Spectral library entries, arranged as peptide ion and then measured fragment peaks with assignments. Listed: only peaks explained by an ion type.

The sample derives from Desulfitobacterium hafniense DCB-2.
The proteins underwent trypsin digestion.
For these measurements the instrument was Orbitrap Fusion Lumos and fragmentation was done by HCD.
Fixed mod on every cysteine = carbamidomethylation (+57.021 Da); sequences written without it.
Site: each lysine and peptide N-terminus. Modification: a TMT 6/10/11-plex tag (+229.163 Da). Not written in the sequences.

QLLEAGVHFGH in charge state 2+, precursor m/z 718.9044
(110.072,100) [immonium H]
(120.082,3) [immonium F]
(156.078,57) [y_1]
(195.089,10) [y_2-H2O]
(213.100,41) [y_2]
(230.172,14) [cleaved tag]
(237.137,2) [VH internal]
(257.142,9) [HF-CO internal]
(285.137,14) [HF internal]
(294.159,2) [GVH internal]
(330.237,7) [a_1]
(342.159,8) [y_3-H2O]
(358.233,26) [b_1]
(360.170,21) [y_3]
(443.323,5) [a_2]
(471.318,24) [b_2]
(497.229,11) [y_4]
(539.321,4) [b_8++]
(556.408,3) [a_3]
(584.403,19) [b_3]
(685.451,5) [a_4]
(713.446,28) [b_4]
(724.359,2) [y_7]
(784.483,18) [b_5]
(841.505,73) [b_6]
(912.579,15) [a_7]
(940.574,40) [b_7]
(1049.637,2) [a_8]
(1077.634,3) [b_8]
Match probability: 0.99